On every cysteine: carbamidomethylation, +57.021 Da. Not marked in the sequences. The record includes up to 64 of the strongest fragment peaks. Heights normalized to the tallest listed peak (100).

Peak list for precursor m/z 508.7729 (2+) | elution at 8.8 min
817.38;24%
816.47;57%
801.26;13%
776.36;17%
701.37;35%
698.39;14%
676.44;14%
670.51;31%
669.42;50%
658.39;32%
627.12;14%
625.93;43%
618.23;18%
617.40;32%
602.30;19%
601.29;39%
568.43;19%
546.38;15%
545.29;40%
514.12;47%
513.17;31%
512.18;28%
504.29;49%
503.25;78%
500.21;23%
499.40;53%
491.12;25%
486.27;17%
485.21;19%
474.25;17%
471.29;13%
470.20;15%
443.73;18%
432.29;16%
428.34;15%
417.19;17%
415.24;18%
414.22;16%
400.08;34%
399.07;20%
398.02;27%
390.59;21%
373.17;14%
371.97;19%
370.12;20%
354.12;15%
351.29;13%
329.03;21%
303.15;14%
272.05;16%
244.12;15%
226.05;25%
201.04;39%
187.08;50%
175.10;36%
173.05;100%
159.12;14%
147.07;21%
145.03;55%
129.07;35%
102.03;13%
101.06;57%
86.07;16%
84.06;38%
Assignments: a2 (173.05), y4 (503.25), y7 (816.47), precursor-18^2+ (499.40), b2 (201.04), y1 (175.10), y6 (701.37), y7 iso1 (817.38), y5 (602.30), y4-18 (485.21), b4 (415.24), immonium L/I (86.07), y3 (432.29), y3-18 (414.22), y2 (303.15), y6^2+ (351.29)
Leading candidate: SLDVVAEQR
Probability correct: 0.99
Formula: C42H73N13O16
Precursor error: +1.4 ppm
Bonds covered: 7 of 8
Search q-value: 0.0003
Protein: Transmembrane protein 185B (TMEM185B, Q9H7F4)
Position in protein: 199-207
Observed mass: 1015.531 Da

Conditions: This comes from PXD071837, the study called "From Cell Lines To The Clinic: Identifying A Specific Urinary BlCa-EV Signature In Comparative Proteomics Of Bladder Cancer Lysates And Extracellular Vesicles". Species sampled: Homo sapiens. The proteins were cleaved with trypsin. Fragmentation: HCD; instrument: Orbitrap Eclipse. MS2 resolution: low (0.5 m/z tolerance).